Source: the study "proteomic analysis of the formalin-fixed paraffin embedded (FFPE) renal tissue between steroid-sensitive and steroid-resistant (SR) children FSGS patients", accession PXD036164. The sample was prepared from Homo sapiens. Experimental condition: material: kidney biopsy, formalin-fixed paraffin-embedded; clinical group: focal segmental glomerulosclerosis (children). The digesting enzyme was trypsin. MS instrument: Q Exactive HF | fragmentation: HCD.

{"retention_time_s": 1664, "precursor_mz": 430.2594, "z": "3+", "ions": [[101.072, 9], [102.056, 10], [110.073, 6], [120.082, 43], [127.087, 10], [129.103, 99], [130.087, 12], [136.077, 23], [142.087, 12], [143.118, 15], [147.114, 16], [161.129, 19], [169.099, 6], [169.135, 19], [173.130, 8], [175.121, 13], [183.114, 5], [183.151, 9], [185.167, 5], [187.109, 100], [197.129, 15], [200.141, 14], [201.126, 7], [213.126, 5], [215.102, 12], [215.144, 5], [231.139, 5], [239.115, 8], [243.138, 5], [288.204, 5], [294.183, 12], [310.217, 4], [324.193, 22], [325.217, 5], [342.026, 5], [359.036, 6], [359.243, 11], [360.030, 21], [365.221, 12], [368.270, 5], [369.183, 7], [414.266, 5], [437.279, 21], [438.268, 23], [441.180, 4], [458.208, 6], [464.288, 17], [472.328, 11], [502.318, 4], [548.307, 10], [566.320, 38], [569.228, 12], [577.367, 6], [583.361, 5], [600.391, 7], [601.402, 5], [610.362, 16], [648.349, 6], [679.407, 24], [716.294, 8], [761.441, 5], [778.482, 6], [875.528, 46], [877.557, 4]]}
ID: no reliable match
Observed mass: 1287.756 Da